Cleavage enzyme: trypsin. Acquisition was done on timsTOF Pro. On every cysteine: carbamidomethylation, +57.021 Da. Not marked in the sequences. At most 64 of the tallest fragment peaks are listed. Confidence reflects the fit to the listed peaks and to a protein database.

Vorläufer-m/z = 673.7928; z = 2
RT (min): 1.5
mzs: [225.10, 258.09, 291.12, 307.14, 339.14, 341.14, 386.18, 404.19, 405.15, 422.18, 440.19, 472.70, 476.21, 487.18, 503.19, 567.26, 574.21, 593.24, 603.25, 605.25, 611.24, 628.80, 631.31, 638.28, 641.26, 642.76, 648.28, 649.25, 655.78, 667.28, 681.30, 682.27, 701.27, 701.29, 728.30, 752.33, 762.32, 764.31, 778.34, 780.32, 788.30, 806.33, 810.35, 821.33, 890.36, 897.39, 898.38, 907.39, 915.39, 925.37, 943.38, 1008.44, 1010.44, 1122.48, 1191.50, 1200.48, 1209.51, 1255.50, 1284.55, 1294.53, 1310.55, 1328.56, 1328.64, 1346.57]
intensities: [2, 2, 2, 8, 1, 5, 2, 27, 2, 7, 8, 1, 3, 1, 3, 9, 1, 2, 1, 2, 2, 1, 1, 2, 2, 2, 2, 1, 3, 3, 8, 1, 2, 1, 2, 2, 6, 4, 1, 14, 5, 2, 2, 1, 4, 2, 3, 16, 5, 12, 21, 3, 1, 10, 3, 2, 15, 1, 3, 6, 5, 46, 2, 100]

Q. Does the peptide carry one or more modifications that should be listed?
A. No, none to report.

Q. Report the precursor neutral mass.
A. The calculation (m/z − 1.00728) × 2 returns 1345.571 Da.

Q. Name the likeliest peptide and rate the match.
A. HSNTPENYPCK
P(correct): 99%
Other candidates: none

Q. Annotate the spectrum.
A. [(225.10, "b2"), (258.09, "int. PC"), (307.14, "y2"), (339.14, "b3"), (341.14, "int. PEN"), (386.18, "y3-18"), (404.19, "y3"), (422.18, "b4-18"), (440.19, "b4"), (567.26, "y4"), (605.25, "y10^2+"), (649.25, "b6-17"), (681.30, "y5"), (752.33, "a7"), (762.32, "b7-18"), (780.32, "b7"), (810.35, "y6"), (890.36, "y7-17"), (907.39, "y7"), (915.39, "a8"), (925.37, "b8-18"), (943.38, "b8"), (1008.44, "y8"), (1122.48, "y9"), (1191.50, "y10-18"), (1209.51, "y10"), (1346.57, "precursor")]

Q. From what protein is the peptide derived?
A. Plasminogen (LOC109066107, A0A8C2J2G2, Cyprinus carpio), residues 313 to 323 (shared; other genes: 9).

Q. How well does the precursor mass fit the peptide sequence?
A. A theoretical m/z of 673.7933 puts the error at -0.8 ppm.